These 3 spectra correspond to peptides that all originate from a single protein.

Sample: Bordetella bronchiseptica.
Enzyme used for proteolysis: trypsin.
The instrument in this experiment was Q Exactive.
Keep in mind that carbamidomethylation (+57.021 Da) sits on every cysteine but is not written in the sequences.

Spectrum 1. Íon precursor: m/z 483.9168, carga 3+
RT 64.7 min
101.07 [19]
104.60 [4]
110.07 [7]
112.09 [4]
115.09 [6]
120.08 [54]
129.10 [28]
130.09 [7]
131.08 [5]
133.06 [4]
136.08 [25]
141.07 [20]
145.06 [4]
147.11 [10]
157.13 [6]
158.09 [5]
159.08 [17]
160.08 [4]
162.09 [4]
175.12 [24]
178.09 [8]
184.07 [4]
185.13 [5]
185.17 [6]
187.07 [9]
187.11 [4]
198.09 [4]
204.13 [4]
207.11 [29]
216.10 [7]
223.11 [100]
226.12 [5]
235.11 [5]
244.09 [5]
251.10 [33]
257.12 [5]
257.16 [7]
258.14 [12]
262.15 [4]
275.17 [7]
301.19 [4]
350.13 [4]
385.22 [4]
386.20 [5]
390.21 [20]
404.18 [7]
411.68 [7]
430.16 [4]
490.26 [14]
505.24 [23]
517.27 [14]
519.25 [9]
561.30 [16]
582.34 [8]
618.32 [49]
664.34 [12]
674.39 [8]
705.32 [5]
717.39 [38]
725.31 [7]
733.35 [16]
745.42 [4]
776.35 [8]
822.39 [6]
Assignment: ADQDKFALASQQK (prob. 99%)
Labelled peaks: {"101.07": "Q immonium", "120.08": "F immonium", "129.10": "y1-18", "130.09": "y1-17", "147.11": "y1", "159.08": "a2", "187.07": "b2", "257.16": "y2-18", "258.14": "y2-17", "275.17": "y2", "385.22": "y3-18", "386.20": "y3-17", "430.16": "b4", "490.26": "y4", "519.25": "int(QDKF)", "561.30": "y5", "674.39": "y6", "705.32": "b6", "745.42": "y7", "776.35": "b7"}

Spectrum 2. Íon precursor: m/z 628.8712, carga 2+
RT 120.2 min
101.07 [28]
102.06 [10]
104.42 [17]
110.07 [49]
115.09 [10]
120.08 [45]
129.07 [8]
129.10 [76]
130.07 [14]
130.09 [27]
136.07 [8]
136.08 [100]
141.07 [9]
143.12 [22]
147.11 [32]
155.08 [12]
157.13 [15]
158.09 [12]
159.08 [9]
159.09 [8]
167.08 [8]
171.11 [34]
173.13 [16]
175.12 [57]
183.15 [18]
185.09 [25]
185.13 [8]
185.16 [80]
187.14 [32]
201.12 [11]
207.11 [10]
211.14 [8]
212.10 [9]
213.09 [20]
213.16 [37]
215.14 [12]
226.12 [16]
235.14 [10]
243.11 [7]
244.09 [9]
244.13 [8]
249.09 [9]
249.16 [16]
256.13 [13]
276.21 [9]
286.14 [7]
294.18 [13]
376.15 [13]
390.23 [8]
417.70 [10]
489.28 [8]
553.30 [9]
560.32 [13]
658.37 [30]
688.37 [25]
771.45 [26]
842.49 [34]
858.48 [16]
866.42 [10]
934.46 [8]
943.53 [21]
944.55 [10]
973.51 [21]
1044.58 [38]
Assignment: LVTTAINQLQR (prob. 99%)
Labelled peaks: {"101.07": "Q immonium", "158.09": "y1-17", "175.12": "y1", "185.16": "a2", "213.16": "b2", "658.37": "y5", "771.45": "y6", "842.49": "y7", "943.53": "y8", "1044.58": "y9"}

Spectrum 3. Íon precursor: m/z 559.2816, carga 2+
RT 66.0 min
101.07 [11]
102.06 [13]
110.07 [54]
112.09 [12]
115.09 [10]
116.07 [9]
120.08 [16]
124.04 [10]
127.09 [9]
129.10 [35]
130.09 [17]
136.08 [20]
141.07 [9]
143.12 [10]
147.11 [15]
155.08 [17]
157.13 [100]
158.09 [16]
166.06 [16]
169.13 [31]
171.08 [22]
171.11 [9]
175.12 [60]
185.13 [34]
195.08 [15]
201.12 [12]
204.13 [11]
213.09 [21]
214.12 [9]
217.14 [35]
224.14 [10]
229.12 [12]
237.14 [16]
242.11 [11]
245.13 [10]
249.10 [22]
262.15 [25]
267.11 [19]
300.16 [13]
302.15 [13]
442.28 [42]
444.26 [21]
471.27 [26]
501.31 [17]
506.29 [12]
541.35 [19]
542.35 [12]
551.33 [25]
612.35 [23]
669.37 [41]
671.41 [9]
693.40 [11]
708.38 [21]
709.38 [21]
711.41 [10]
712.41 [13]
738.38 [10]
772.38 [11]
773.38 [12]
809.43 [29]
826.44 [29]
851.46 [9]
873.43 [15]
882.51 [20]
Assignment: IMGM[+15.9949]GPAPATR (prob. 90%)
Labelled peaks: {"112.09": "R-17 immonium", "158.09": "y1-17", "175.12": "y1", "217.14": "a2", "245.13": "b2", "302.15": "b3", "444.26": "y4", "612.35": "y6", "669.37": "y7", "809.43": "y9-64", "873.43": "y9"}

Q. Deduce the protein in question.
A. Beta-ketoadipyl-CoA thiolase (pcaF, A0ABR4RCN1).

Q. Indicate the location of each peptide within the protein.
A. ADQDKFALASQQK (180-192), IMGMGPAPATR (294-304), LVTTAINQLQR (366-376).

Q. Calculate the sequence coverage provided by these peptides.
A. The covered part amounts to 35 of 401 residues (9%).